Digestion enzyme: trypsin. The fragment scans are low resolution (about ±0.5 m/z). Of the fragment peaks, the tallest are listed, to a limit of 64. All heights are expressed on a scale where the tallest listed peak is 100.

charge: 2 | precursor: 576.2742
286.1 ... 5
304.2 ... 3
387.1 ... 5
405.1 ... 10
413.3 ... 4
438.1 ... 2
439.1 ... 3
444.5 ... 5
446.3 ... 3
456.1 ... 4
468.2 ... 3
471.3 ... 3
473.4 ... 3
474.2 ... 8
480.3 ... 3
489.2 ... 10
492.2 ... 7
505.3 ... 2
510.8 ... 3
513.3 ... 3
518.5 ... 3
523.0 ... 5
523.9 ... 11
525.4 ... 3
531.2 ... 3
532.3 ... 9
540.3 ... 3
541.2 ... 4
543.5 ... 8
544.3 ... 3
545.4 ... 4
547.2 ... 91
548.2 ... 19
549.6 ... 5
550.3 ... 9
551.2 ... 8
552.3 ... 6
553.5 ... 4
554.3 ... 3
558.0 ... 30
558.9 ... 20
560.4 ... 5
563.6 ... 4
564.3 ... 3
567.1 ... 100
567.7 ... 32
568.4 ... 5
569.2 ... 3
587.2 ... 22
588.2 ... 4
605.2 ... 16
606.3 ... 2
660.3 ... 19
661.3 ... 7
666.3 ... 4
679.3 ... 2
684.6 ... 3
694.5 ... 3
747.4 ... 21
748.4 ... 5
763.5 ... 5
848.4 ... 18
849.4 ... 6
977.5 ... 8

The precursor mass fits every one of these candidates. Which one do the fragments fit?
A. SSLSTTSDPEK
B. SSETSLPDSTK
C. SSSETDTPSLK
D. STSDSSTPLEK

Candidate B.

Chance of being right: 0.99
Peak assignments: {"b3-H2O+": 286.1, "b3+": 304.2, "b4-H2O+": 387.1, "b4+": 405.1, "b5-H2O+": 474.2, "y9++": 489.2, "b5+": 492.2, "y10-H2O++": 523.9, "y5+": 547.2, "y5+ isotope": 548.2, "parent-H2O++": 567.1, "b6-H2O+": 587.2, "b6-H2O+ isotope": 588.2, "b6+": 605.2, "b6+ isotope": 606.3, "y6+": 660.3, "y6+ isotope": 661.3, "y7+": 747.4, "y7+ isotope": 748.4, "y8+": 848.4, "y8+ isotope": 849.4}